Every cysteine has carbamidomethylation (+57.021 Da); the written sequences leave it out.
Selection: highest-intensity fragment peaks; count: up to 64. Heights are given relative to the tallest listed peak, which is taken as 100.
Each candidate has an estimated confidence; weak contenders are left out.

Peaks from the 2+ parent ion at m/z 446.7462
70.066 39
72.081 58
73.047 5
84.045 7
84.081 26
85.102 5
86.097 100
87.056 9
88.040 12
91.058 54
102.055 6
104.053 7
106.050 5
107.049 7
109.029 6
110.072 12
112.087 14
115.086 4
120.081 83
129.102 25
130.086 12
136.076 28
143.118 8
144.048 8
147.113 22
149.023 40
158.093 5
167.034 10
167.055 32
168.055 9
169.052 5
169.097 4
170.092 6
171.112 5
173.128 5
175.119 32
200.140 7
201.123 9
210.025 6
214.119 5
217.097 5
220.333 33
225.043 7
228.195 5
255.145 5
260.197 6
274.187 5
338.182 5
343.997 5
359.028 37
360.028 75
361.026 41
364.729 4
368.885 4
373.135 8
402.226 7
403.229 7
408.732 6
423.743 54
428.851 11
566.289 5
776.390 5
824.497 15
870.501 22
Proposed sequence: VNLYEVR - 0.98
Calculated mass: 891.4814 Da
Precursor error: -4.0 ppm
Explained intensity: 26%
Bonds covered: 5 of 6
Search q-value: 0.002
Protein: Proteasome subunit beta (PF3D7_0108000, Q8I261)
Protein positions: 73-79
Taxon: Plasmodium falciparum
Stretches of unproven order: V1-N2
Peak annotations:
- y1+, 175.12
- y2+, 274.19
- y3+, 403.23
- y4+, 566.29
- b2+, 214.12
- y1-NH3+, 158.09
- y6-NH3+, 776.39
- imm. V, 72.08
- imm. E-H2O, 84.05
- imm. L/I, 86.10
- imm. N, 87.06
- imm. E, 102.06
- imm. R-NH3, 112.09
- imm. Y, 136.08

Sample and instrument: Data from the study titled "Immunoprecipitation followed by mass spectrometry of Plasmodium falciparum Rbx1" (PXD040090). organism=Plasmodium falciparum 3D7. Conditions of this sample: genotype: episomal PfRbx1-myc expression; treatment: Myc-Trap immunoprecipitation; extract: anti-Myc immunoprecipitate eluate. The digesting enzyme was trypsin. Data were collected with HCD fragmentation on Q Exactive HF.